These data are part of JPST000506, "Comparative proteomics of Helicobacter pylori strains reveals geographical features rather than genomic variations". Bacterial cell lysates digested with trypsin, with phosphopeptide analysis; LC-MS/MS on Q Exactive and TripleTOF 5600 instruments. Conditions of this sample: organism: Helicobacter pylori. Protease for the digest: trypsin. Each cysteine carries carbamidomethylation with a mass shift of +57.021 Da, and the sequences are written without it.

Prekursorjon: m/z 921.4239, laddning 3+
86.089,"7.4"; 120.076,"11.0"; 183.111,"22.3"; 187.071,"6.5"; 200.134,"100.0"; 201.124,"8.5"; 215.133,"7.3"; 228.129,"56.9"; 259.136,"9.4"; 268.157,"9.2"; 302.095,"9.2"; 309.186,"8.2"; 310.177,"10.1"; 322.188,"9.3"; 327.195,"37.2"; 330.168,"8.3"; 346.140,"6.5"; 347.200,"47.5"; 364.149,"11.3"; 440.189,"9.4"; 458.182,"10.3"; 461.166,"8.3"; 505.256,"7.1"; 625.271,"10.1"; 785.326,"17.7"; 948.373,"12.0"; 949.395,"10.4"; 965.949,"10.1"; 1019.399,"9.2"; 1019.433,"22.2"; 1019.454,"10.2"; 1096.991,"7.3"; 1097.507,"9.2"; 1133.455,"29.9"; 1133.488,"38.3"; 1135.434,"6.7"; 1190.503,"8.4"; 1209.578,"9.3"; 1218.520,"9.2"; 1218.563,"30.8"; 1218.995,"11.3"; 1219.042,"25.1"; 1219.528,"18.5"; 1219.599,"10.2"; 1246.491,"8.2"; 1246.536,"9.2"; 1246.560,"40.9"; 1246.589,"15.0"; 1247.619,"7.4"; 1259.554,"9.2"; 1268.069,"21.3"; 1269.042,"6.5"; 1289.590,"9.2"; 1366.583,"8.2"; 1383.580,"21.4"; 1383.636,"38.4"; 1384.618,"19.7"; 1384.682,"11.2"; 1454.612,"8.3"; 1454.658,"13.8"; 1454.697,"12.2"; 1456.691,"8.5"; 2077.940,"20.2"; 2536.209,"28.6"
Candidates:
1. NLVGGEDFFTDLVHLNAYCYDATK (prob. 0.90)
Modified residues: only the fixed ones
Mass error: -7.1 ppm
Bond coverage: 7 of 23
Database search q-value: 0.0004
Protein match: FAD-binding protein (AM496_06255, A0ABD4B4X2)
Location: 12-35
Organism: Helicobacter pylori
Measured neutral mass: 2761.250 Da
Interpreted peaks:
- 200.134: a2
- 228.129: b2
- 309.186: b3-H2O
- 310.177: b3-NH3
- 327.195: b3
- 965.949: y16++
- 1096.991: y18++
- 1218.520: y10
- 1259.554: y22-NH3++
- 1268.069: y22++
- 1454.658: y12
- 2077.940: y17